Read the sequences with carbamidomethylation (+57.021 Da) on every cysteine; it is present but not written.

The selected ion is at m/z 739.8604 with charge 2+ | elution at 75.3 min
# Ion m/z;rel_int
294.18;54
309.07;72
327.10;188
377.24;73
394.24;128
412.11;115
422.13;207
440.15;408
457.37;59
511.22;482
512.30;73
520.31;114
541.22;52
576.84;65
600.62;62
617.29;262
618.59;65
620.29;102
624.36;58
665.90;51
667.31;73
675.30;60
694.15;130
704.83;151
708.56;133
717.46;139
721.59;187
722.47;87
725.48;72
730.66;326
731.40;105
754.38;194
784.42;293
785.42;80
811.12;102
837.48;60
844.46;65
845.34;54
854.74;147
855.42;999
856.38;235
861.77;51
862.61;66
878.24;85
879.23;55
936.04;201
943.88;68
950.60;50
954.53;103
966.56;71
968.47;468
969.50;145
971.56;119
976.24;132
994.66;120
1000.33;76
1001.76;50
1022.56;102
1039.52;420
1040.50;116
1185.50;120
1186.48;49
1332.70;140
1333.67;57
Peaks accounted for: y2 at 294.18; y3 at 457.37; y4 at 617.29; y5 at 754.38; y6 at 855.42; y7 at 968.47; y8 at 1039.52; y8++ at 520.31; y9++ at 576.84; y10++ at 620.29; b3 at 327.10; b4 at 440.15; b5 at 511.22; b6 at 624.36; b7 at 725.48; b9 at 1022.56; b10 at 1185.50; b11 at 1332.70; y6-H2O at 837.48; y7-H2O at 950.60; y11-H2O++ at 675.30; b3-H2O at 309.07; b4-H2O at 422.13; b8-H2O at 844.46; parent-H2O++ at 730.66; b5 isotope at 512.30; y6 isotope at 856.38; y7 isotope at 969.50; y8 isotope at 1040.50; b10 isotope at 1186.48; b11 isotope at 1333.67
Top hit: [Gln->pyro-Glu]-QQSLAITHCYFK
Assignment confidence: secure, 99%
Not ruled out: none
Formula: C67H99N17O19S; Theoretical neutral mass: 1477.7024 Da; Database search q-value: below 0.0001; From protein: Carboxylic ester hydrolase (NWMN_2350, A0A0H3KAD5); Species: Staphylococcus aureus; Neutral mass: 1477.706 Da; Residues whose order the peaks leave open: Q1-Q2

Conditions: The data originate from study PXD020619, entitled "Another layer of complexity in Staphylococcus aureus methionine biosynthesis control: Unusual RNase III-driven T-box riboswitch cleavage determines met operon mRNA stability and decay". Species: Staphylococcus aureus subsp. aureus str. Newman. Conditions of this sample: strain: Newman; material: cells; medium: chemically defined medium without methionine; treatment: methionine addition after methionine deprivation; dose: 10 mM methionine; time: 240 min after methionine addition; method: Orbitrap Elite, label-free. Digested with trypsin. Tandem mass spectra were obtained by CID. Expect fragment mass errors of up to 0.5 m/z.